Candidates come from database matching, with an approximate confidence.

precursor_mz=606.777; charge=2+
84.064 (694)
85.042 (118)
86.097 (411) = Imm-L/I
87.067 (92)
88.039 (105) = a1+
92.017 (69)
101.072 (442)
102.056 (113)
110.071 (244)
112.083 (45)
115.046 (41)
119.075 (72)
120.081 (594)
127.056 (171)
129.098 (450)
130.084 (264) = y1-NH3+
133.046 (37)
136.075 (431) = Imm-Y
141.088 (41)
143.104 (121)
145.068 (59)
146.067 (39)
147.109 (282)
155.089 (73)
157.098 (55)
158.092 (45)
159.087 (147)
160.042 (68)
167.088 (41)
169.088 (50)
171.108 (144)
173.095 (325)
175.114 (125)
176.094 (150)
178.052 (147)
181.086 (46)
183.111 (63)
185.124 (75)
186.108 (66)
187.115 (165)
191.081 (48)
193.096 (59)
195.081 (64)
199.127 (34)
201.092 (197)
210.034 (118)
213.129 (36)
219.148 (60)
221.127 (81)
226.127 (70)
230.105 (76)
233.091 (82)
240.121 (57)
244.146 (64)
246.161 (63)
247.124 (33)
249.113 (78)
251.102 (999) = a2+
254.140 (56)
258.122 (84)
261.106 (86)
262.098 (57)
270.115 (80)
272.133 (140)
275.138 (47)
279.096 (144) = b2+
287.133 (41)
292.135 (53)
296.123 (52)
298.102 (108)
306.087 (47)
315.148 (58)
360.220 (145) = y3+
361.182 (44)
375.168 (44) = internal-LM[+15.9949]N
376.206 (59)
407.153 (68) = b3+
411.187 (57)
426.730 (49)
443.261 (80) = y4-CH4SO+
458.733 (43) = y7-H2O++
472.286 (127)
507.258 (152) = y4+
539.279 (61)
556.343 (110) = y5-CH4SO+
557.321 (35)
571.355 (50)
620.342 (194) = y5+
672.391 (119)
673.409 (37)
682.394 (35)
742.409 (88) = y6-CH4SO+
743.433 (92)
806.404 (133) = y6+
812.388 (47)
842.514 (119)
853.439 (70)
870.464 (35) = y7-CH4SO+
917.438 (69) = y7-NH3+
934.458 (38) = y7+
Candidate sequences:
- DYQE[+57.0215]LM[+15.9949]NVK (75%)
Measured neutral mass: 1211.539 Da

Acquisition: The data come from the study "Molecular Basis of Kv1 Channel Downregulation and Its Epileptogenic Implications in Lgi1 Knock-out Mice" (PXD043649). The sample originates from Mus musculus. Brain homogenate, CHAPS-solubilised, anti-Kv1.2 immunoprecipitation; proteins stacked in gel, reduced, alkylated, trypsin/LysC digested; nanoLC (Ultimate 3000) on Q Exactive. Experimental condition: extract: anti-Kv1.2 immunoprecipitate (CHAPS-solubilised). The proteins were cleaved with trypsin. MS/MS acquired on Q Exactive.